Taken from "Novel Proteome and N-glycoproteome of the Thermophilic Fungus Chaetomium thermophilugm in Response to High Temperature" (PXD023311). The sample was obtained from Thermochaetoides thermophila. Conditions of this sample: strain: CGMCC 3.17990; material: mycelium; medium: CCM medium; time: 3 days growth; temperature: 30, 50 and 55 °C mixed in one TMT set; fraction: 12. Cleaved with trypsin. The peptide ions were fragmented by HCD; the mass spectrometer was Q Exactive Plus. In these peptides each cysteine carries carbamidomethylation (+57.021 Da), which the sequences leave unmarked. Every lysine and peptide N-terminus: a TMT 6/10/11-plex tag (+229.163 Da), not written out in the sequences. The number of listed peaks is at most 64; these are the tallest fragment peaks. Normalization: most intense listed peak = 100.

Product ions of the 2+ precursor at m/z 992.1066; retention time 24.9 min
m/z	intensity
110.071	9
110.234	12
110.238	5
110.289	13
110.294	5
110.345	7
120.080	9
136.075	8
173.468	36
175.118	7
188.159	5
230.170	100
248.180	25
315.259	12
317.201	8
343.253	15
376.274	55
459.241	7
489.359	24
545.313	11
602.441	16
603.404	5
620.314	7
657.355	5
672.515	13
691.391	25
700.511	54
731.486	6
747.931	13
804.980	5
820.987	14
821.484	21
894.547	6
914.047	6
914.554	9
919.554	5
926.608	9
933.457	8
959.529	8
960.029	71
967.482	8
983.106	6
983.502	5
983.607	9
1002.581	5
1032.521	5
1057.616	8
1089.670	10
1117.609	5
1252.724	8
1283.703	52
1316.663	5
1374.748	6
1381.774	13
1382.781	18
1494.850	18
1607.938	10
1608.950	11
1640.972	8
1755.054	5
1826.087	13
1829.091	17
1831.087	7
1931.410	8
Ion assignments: y1 +K (376.274); y2 +I (489.359); y3 +I (602.441); y4 +E (731.486); y5 +Y (894.547); y6 +Y (1057.616); y8 +PE (1283.703); y9 +K (1640.972); y9^2 (820.987); b1 +I (343.253); b2 +K (700.511); b4 +PE (926.608); b5 +Y (1089.670); b6 +Y (1252.724); b7 +E (1381.774); b7^2 (691.391); b8 +I (1494.850); b8^2 (747.931); b9 +I (1607.938); a1 (315.259); a2 (672.515); parent-H2O^2 (983.106); parent-NH3^2 (983.607); immonium Y (136.075); whole tag (230.170); y9^2 M+1 (821.484); b7 M+1 (1382.781); b9 M+1 (1608.950)
Sequence: IKPEYYEIIK
Confidence: confident, 99%
Other contenders: none in contention
Modified residues: only the fixed ones | Chemical formula: C87[13C]12H158N15[15N]3O23 | Monoisotopic mass: 1982.2061 Da | Matched intensity: 60% | Backbone bonds with an ion: 8 of 9 | Precursor neutral mass: 1982.199 Da